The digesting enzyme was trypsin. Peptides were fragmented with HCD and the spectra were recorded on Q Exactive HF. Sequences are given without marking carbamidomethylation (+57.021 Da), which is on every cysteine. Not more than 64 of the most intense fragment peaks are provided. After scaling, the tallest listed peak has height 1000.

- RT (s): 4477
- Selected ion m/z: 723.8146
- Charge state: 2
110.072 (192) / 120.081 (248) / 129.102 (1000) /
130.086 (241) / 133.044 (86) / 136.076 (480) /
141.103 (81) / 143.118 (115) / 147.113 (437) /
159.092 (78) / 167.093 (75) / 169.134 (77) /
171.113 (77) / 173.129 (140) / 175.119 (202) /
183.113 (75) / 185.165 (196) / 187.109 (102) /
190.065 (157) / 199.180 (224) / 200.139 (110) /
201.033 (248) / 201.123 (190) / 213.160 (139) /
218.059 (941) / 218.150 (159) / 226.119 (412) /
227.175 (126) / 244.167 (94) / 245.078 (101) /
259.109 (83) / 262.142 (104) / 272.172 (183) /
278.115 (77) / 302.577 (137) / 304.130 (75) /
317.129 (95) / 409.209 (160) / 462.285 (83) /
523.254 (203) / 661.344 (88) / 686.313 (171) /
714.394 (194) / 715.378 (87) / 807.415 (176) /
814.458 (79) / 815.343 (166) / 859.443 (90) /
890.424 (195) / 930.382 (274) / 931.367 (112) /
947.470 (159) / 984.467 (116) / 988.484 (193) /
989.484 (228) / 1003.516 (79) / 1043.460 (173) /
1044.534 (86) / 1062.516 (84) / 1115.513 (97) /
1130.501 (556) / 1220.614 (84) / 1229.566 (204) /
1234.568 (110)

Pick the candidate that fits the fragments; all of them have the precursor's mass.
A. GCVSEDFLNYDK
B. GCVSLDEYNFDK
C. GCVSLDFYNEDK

The answer is GCVSLDEYNFDK, option B.

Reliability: 99%
Peak assignments: 120.08 -> Imm-F; 129.10 -> y1-H2O; 130.09 -> y1-NH3; 133.04 -> Imm-C(cam); 136.08 -> Imm-Y; 147.11 -> y1; 190.07 -> a2; 218.06 -> b2; 262.14 -> y2; 317.13 -> b3; 409.21 -> y3; 523.25 -> y4; 686.31 -> y5; 930.38 -> y7; 1043.46 -> y8; 1130.50 -> y9; 1229.57 -> y10